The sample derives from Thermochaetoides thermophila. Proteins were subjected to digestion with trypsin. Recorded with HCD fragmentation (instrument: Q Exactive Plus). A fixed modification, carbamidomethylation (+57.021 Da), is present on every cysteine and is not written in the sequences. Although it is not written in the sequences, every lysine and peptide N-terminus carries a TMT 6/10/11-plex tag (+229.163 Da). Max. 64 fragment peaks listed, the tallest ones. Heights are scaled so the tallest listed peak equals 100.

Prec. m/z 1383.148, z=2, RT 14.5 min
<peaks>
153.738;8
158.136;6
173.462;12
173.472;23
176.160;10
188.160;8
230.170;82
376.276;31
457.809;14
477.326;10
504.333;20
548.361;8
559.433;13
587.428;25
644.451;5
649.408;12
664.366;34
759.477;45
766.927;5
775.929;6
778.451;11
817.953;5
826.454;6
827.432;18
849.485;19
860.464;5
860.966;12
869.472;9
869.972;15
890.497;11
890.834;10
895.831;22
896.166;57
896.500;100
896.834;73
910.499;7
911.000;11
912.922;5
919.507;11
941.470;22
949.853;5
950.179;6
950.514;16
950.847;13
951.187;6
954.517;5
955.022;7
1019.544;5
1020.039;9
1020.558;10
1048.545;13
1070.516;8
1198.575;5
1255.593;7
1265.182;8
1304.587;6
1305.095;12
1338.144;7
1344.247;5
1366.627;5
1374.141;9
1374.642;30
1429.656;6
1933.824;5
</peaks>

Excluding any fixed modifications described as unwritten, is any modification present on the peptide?
No, there is none to report.

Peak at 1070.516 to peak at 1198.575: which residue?
A difference of 128.059 is observed; it matches glutamine (Q), residue mass 128.059.

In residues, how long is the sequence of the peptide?
Number of residues: 17.

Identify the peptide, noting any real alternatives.
1) KGDCEQCSSGQENYCQK: 99%

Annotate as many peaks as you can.
cleaved tag at 230.17 | b3 at 759.48 | y3 at 664.37 | y1 at 376.28 | precursor-17^2+ at 1374.64 | b1 at 587.43 | y5 at 941.47 | y2 at 504.33 | y4 at 827.43 | b5 at 1048.55 | a1 at 559.43 | b4 at 919.51 | a5 at 1020.56 | precursor-18^2+ at 1374.14 | y6 at 1070.52 | y8 at 1255.59 | y10 at 1429.66 | b12^2+ at 912.92 | b2 at 644.45 | y7 at 1198.58

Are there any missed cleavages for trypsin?
1 missed: after K1.

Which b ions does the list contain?
b1, b2, b3, b4, b5 and b12.

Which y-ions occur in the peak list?
y1, y2, y3, y4, y5, y6, y7, y8 and y10.

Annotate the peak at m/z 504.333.
The peak at m/z 504.333 is the ion y2, which here means the last 2 residues (QK), charge 1+.